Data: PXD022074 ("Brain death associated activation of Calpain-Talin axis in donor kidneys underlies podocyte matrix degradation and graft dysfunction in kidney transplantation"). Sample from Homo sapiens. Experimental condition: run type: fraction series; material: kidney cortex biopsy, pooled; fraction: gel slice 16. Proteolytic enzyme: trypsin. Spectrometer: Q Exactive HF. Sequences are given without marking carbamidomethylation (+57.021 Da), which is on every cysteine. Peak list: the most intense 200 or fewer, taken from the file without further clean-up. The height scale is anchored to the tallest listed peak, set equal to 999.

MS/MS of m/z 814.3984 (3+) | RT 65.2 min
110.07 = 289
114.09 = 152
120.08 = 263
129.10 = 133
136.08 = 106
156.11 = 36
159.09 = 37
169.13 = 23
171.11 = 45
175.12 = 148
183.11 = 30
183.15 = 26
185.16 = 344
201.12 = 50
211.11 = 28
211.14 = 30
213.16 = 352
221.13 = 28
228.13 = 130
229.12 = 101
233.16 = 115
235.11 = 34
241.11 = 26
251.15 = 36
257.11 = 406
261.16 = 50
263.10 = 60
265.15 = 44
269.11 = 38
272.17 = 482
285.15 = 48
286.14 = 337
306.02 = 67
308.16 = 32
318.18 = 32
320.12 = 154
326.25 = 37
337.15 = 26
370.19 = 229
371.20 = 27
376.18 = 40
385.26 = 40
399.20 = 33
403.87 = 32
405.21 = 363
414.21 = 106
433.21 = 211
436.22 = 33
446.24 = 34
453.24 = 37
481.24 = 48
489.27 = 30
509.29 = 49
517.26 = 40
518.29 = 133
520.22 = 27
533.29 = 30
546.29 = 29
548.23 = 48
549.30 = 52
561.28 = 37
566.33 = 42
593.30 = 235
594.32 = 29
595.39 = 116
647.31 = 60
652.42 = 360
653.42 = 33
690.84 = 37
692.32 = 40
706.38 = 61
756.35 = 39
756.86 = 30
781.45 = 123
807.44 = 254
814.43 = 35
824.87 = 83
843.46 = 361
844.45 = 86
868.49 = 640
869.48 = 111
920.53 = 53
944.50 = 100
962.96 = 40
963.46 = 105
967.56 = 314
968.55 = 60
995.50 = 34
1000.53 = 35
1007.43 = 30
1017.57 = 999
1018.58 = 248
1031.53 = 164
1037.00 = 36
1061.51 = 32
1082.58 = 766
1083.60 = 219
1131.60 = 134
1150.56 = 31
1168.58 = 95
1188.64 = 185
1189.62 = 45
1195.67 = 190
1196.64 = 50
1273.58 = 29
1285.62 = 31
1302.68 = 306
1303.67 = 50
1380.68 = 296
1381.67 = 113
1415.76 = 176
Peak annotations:
110.07,Imm-H
114.09,a1
120.08,Imm-F
136.08,Imm-Y
175.12,y1
229.12,a2
257.11,b2
286.14,int. STP
370.19,b3
371.20,b3 M+1
376.18,int. DLF
414.21,int. YLH
489.27,a4
517.26,b4
518.29,y4
561.28,int. FYLH
690.84,y12++
756.35,y13++
756.86,y13++ M+1
824.87,y14++
843.46,y7
944.50,y8
962.96,y16++
1031.53,y9
1061.51,b8
1150.56,y19++
1168.58,y10
1273.58,b10
1380.68,y12
1381.67,y12 M+1
Interpretation: (+42.01)-VDLFYLHMPDHSTPVEETLR (0.85); other (0.15)
Modifications: acetylation on the N-terminus
Elemental formula: C110H165N27O34S
Bonds covered: 13 of 19
Organism: Homo sapiens
Precursor neutral mass: 2440.173 Da